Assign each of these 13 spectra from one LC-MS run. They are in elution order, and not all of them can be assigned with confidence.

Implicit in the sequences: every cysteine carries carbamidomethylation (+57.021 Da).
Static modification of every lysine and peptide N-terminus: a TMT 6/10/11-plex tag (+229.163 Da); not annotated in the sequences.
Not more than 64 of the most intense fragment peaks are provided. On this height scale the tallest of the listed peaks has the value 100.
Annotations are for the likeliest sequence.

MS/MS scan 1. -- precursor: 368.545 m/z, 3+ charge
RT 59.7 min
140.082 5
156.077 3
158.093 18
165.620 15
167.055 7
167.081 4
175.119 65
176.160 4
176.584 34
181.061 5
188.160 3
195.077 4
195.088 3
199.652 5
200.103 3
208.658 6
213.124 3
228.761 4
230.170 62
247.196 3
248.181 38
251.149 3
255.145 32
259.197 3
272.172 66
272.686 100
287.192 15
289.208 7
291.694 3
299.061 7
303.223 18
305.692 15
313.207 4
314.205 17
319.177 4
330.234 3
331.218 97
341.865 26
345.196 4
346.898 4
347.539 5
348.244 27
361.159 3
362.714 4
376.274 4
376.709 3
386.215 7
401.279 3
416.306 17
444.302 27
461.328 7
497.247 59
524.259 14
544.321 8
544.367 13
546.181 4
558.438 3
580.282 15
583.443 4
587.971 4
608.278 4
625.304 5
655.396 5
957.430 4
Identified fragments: -
ID: unidentified

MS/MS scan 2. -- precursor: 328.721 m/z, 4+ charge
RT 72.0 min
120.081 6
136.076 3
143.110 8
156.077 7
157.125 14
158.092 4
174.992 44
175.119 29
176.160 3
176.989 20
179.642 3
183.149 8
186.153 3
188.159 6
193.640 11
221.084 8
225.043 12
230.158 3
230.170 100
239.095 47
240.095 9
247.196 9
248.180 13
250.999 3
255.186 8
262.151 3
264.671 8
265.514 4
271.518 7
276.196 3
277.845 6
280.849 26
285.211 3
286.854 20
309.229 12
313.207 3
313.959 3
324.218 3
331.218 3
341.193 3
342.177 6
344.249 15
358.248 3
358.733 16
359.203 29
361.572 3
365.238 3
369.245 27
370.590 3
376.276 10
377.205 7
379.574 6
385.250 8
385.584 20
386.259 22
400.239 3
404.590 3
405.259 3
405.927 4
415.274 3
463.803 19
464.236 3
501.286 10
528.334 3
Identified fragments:
mz,ion
175.119,y1
262.151,y2
359.203,y3
358.733,y4^2
415.274,y5^2
463.803,y6^2
193.640,b1^2
158.092,y1-NH3
341.193,y3-H2O
342.177,y3-NH3
324.218,precursor-H2O^4
230.170,tag ion
ID: RPIKPSR, 99%
Formula: C53[13C]8H108N16[15N]2O13
Intensity explained: 31%
Source protein: Phosphatidylinositol 3,4,5-trisphosphate 5-phosphatase 1 (INPP5D, Q92835)

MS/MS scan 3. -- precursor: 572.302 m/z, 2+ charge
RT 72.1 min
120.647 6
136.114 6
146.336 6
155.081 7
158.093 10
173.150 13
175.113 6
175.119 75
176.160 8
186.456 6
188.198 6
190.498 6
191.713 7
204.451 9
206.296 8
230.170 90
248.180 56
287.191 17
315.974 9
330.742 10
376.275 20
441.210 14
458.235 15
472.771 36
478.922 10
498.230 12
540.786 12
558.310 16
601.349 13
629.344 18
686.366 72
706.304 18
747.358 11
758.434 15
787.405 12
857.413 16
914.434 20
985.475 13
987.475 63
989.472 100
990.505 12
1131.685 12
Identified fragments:
mz,ion
175.119,y1
458.235,y4
857.413,y9
287.191,b1
558.310,b4
629.344,b5
686.366,b6
158.093,y1-NH3
441.210,y4-NH3
498.230,y5-NH3
601.349,a5
230.170,tag ion
ID: GPSSAGPGER, 80%; something else, 20%

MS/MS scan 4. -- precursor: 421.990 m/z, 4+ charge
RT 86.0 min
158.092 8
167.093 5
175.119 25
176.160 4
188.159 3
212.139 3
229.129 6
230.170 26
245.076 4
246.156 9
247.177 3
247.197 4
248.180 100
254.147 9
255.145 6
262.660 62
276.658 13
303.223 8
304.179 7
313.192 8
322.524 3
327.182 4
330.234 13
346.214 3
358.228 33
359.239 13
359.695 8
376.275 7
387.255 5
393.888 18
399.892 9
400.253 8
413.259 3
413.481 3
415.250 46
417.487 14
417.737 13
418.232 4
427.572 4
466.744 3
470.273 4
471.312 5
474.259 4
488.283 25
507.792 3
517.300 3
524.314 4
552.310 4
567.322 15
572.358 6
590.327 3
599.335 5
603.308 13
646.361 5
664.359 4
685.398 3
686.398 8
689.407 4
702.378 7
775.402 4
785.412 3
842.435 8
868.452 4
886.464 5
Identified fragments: -
ID: not identified

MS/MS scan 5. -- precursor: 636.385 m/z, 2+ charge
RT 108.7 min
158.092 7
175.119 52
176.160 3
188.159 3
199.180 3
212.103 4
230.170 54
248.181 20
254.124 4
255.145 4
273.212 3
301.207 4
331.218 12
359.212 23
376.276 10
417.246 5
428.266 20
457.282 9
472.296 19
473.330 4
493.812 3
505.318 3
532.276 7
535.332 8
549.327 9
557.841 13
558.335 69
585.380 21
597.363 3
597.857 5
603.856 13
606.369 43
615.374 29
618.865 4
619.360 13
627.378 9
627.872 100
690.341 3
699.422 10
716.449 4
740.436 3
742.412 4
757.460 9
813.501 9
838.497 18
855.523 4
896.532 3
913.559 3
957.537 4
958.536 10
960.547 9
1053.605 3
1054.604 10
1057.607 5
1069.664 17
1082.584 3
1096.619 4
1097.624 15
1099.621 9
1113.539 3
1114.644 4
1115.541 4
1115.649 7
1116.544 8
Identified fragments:
mz,ion
175.119,y1
417.246,y3
913.559,y7
457.282,y7^2
359.212,b1
472.296,b2
585.380,b3
699.422,b4
855.523,b5
428.266,b5^2
549.327,b7^2
158.092,y1-NH3
896.532,y7-NH3
838.497,b5-NH3
331.218,a1
627.378,precursor-H2O^2
627.872,precursor-NH3^2
230.170,tag ion
ID: ELINRIER, 45%; something else, 55%

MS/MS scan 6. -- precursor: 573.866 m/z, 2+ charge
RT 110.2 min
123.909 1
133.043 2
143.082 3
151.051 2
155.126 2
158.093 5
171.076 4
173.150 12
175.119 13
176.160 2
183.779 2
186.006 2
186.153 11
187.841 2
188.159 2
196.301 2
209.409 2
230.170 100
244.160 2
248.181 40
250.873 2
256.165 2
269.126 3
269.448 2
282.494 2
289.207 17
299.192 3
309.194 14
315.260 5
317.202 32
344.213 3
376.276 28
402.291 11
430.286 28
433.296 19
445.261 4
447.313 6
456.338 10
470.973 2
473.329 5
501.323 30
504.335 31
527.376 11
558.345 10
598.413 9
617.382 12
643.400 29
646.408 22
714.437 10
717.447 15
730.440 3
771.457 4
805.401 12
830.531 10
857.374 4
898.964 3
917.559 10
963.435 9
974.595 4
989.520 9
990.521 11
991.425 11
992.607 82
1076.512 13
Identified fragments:
mz,ion
376.276,y1
433.296,y2
504.335,y3
646.408,y5
717.447,y6
830.531,y7
317.202,b1
430.286,b2
501.323,b3
643.400,b5
714.437,b6
771.457,b7
558.345,y4-NH3
289.207,a1
402.291,a2
473.329,a3
256.165,internal-LAA
230.170,tag ion
ID: SLAAAAGK, 80%; something else, 20%

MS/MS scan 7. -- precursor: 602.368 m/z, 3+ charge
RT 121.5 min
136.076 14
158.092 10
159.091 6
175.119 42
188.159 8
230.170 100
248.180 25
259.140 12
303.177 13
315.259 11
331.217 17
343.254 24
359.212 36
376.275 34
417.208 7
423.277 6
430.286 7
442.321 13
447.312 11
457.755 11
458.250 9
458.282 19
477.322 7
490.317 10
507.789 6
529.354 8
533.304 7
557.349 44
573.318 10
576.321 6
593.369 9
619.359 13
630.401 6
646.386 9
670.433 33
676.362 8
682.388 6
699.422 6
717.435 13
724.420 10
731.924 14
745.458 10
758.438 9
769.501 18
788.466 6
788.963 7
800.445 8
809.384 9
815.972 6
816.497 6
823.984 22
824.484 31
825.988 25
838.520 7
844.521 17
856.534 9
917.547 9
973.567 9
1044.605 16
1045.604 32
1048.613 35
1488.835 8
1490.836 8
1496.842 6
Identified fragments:
mz,ion
376.275,y1
490.317,y2
619.359,y3
682.388,y10^2
731.924,y11^2
343.254,b1
442.321,b2
529.354,b3
630.401,b4
717.435,b5
816.497,b6
917.547,b7
758.438,y4-NH3
699.422,b5-H2O
315.259,a1
230.170,tag ion
ID: LVSTSVTIRENK, 99%
Formula: C73[13C]8H143N19[15N]2O24
Intensity explained: 29%
Source protein: Intermembrane lipid transfer protein VPS13C (VPS13C, Q709C8)
Apparently also in the isolation window: EVVIVSATR, charge 2, m/z 601.87; its peaks: y1 175.119, b2 458.282, y5 533.304, b3 557.349, y6 646.386, b4 670.433, y7 745.458, b5 769.501, y8 844.521, b6 856.534

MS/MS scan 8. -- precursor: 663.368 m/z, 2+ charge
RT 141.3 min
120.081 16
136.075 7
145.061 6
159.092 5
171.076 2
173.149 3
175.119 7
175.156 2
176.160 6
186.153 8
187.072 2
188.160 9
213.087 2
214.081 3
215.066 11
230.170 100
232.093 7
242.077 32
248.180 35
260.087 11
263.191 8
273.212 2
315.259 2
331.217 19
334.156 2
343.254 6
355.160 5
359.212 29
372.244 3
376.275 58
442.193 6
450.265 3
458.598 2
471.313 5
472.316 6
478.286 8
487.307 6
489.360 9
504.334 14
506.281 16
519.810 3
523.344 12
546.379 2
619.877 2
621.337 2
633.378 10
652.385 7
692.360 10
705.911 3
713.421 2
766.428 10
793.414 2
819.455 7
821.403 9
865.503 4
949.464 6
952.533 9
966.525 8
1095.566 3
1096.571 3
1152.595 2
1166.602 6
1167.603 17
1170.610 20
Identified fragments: -
ID: unassigned

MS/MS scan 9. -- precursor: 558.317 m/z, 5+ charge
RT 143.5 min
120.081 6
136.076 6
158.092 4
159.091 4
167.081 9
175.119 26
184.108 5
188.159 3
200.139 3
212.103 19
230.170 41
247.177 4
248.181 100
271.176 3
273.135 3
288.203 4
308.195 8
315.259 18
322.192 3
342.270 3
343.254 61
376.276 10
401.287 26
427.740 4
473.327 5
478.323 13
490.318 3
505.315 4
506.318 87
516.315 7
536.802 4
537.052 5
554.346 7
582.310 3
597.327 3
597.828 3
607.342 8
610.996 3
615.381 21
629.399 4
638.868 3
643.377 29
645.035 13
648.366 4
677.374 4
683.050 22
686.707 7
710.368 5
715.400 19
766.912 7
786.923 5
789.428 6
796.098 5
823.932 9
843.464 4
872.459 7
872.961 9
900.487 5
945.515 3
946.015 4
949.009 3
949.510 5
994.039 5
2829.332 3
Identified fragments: -
ID: unknown

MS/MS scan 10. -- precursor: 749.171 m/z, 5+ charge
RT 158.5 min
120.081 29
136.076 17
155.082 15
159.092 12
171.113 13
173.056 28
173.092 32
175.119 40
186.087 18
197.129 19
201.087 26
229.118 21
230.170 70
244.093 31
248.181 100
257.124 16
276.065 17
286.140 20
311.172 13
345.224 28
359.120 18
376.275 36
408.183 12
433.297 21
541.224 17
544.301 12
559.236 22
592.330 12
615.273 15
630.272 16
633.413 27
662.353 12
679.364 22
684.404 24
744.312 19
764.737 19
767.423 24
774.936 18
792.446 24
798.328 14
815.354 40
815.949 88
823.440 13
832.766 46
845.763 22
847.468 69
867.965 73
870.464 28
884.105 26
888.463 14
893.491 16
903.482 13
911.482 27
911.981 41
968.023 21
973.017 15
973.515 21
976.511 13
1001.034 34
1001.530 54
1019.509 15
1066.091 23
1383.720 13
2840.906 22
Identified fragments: -
ID: none found

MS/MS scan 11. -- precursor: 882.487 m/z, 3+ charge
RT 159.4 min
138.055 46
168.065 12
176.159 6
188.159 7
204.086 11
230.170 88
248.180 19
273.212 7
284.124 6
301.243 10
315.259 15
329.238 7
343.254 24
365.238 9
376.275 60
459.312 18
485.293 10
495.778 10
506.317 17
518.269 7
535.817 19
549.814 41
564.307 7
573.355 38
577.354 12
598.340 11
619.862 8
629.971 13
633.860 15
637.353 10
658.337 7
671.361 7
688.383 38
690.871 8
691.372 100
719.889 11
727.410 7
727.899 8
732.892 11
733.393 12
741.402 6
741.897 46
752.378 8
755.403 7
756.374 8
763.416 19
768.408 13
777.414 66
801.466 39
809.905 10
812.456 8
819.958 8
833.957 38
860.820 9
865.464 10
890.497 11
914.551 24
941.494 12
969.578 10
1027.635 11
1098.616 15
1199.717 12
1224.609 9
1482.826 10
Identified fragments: -
ID: not identified

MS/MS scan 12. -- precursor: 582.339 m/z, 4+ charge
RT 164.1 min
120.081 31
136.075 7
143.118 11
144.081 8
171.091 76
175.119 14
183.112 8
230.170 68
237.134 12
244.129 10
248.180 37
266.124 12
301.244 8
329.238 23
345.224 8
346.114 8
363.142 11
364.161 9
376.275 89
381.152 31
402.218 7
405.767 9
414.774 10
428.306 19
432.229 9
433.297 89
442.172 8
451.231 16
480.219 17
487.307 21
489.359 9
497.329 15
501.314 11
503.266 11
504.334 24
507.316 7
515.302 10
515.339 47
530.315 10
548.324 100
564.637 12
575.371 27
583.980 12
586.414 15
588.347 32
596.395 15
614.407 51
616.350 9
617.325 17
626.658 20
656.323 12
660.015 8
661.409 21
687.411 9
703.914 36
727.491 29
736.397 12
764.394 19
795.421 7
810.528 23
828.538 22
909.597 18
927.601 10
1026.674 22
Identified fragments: -
ID: not identified

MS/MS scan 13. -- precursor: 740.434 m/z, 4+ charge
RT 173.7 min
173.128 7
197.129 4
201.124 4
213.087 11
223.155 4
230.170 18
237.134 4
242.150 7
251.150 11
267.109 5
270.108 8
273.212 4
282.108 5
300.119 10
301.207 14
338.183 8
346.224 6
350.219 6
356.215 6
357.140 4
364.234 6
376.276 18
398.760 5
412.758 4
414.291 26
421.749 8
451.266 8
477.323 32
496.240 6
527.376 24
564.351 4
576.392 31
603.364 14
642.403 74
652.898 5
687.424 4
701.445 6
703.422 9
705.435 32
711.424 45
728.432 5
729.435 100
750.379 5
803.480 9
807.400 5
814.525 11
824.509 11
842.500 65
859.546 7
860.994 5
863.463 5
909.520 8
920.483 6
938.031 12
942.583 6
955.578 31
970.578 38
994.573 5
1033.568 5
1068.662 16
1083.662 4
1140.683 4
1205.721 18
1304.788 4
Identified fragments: -
ID: not identified

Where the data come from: organism=Homo sapiens. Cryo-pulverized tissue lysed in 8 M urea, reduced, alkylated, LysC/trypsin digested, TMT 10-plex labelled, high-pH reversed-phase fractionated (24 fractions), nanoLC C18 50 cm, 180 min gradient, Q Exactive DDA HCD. Experimental condition: material: lung tissue; clinical group: never-smoker lung adenocarcinoma without EGFR or ALK alteration; extract: tryptic peptides, high-pH reversed-phase fraction, global proteome; fraction: 17. Protease for the digest: trypsin. The mass spectrometer used was Q Exactive, with HCD as the fragmentation method.